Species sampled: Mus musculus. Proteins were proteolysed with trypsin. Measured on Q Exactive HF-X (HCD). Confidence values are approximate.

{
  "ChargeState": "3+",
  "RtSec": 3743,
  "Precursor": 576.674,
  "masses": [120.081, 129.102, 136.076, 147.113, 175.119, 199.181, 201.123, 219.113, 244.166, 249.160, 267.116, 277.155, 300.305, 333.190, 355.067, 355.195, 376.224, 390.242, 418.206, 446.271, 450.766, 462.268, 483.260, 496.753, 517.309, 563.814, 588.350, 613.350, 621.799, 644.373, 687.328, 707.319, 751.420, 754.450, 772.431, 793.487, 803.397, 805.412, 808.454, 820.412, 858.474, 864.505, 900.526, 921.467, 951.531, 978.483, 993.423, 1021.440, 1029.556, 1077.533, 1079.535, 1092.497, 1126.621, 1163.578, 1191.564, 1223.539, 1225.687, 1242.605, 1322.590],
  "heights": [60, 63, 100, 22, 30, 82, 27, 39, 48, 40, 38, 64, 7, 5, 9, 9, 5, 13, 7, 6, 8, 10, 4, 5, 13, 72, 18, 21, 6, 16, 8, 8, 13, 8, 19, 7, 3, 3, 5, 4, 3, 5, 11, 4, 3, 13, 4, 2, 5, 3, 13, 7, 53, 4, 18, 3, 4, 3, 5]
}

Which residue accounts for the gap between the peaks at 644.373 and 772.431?
The distance between the peaks is 128.058, which fits the residue mass of glutamine (Q), 128.059.

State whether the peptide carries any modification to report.
Nope.

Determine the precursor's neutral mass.
Using (m/z − 1.00728) × 3, the mass is 1727.000 Da.

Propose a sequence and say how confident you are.
#1 LIYLVPEKQLLNER - 99%

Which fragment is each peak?
imm. Y = 136.076; y1 = 175.119; a2 = 199.181; int IY-CO = 249.160; int IY = 277.155; int PEK = 355.195; int YLV = 376.224; b3 = 390.242; y3 = 418.206; y7²⁺ = 450.766; int PEKQ = 483.260; y9²⁺ = 563.814; y10²⁺ = 613.350; y5 = 644.373; y12²⁺ = 751.420; y6 = 772.431; precursor²⁺ = 864.505; y7 = 900.526; y9 = 1126.621; y10 = 1225.687

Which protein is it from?
Intersectin-2 (Itsn2, Q9Z0R6), residues 552 to 565 (other genes whose proteins hold it: 1).

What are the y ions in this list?
y1, y3, y5, y6, y7, y9, y10 and y12.